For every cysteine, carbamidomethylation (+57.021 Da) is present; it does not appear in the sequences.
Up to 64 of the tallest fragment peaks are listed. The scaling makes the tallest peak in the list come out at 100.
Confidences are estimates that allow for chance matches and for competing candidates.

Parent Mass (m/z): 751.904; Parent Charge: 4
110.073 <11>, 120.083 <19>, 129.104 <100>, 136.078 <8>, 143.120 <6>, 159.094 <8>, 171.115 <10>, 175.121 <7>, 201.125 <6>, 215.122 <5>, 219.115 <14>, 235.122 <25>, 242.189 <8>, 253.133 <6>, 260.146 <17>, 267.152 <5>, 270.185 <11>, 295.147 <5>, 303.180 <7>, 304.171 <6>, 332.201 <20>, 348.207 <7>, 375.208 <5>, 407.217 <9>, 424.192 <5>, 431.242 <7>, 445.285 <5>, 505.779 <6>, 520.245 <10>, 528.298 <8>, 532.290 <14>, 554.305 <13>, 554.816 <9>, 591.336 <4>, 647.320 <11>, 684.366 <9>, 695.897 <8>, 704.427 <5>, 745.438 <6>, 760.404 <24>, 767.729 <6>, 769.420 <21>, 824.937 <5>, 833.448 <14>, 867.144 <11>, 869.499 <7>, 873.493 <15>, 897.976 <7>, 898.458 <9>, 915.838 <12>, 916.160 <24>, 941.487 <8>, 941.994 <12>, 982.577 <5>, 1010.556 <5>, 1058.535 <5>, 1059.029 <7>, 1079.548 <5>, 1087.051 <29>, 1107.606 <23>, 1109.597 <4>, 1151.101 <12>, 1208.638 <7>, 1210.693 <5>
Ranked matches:
1) MKFALLKGSFSEQGINEFLRELSFGR | 0.90
Chemical formula: C137H214N36O38S; Intensity explained: 38%; Bonds covered: 12 of 25; From protein: Protein disulfide-isomerase A6 (PDIA6, Q15084); Protein's organism: Homo sapiens
Peak assignments: y19 2+ 1087.051 | y9-NH3 1107.606 | y13 2+ 769.420 | int FAL 332.201 | imm F 120.083 | b2 260.146 | y14 2+ 833.448 | y9-NH3 2+ 554.305 | y24 3+ 915.838 | y20 2+ 1151.101 | y16 2+ 13C 941.994 | y11 2+ 684.366 | b3 407.217 | y16 2+ 941.487 | y18 2+ 13C 1059.029 | y15 2+ 897.976 | y1 175.121 | y20 3+ 767.729 | b6 704.427 | y14-NH3 2+ 824.937 | b11 1210.693 | int FALL 445.285 | y18 2+ 1058.535 | b5 591.336

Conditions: Source organism: Homo sapiens. The sample was digested using trypsin. Fragmentation used: HCD.